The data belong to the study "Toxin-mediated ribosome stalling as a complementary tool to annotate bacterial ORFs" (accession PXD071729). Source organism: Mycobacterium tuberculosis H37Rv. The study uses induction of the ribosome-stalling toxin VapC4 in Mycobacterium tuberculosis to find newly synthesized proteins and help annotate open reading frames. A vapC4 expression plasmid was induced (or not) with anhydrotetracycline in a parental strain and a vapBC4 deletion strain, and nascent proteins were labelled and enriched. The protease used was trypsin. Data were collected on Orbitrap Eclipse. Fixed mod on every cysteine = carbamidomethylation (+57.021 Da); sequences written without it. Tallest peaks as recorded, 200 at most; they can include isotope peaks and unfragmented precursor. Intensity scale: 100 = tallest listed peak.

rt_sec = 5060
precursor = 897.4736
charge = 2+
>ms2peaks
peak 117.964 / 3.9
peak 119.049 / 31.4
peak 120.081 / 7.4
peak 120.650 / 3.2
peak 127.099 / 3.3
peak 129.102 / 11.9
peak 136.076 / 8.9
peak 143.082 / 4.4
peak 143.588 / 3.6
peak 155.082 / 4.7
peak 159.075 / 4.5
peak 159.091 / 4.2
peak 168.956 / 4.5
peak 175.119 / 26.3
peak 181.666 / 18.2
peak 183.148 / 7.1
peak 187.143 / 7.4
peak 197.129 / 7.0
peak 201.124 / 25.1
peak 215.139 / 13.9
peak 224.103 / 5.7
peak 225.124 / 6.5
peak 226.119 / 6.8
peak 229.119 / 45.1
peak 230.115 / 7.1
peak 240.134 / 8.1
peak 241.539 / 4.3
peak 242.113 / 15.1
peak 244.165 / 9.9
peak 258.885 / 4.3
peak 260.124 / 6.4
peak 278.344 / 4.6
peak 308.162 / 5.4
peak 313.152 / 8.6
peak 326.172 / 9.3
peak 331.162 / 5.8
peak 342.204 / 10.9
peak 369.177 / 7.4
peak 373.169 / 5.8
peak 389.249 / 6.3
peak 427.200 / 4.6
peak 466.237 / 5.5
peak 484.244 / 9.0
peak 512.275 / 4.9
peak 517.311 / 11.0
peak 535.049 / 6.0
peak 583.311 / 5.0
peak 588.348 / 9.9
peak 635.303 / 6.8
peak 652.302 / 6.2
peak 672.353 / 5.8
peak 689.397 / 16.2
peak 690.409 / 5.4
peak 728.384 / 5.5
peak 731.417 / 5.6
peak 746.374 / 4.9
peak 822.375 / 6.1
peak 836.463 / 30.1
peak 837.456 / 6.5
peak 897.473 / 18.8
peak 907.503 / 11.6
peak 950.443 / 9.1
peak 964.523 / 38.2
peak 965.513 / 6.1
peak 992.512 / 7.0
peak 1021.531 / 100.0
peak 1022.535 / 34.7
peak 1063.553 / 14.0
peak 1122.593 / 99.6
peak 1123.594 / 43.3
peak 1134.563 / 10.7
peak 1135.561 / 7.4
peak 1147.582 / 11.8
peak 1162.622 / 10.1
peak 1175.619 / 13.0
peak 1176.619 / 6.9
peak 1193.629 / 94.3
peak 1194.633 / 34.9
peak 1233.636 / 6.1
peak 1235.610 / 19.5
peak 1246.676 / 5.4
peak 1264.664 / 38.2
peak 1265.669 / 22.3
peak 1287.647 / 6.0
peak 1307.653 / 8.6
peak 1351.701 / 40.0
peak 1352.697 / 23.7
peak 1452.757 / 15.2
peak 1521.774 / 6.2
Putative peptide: VELTSAATGGAFTAQITR, firm, 99%
PTMs: none | Formula: C77H128N22O27 | Matched intensity: 60% | Organism: Mycobacterium tuberculosis | Precursor neutral mass: 1792.933 Da
Interpreted peaks:
ion	m/z
y11	1122.593
y12	1193.629
b2	229.119
y11 M+1	1123.594
y14	1351.701
y13	1264.664
y9	964.523
y12 M+1	1194.633
y7	836.463
y1	175.119
a2	201.124
y14 M+1	1352.697
y13 M+1	1265.669
prec(2+)	897.473
y6	689.397
y15	1452.757
internal-TSA-H2O	242.113
internal-LT	215.139
y12-H2O	1175.619
y8	907.503
y4	517.311
b3	342.204
y5	588.348
internal-LT-CO	187.143
imm F	120.081
internal-SAA	230.115
internal-LT-H2O	197.129
y12-H2O M+1	1176.619
internal-TSA	260.124
y3	389.249
b7	672.353
internal-TSAA	331.162
b6-H2O	583.311
b5-H2O	512.275
internal-SA	159.075
internal-AA	143.082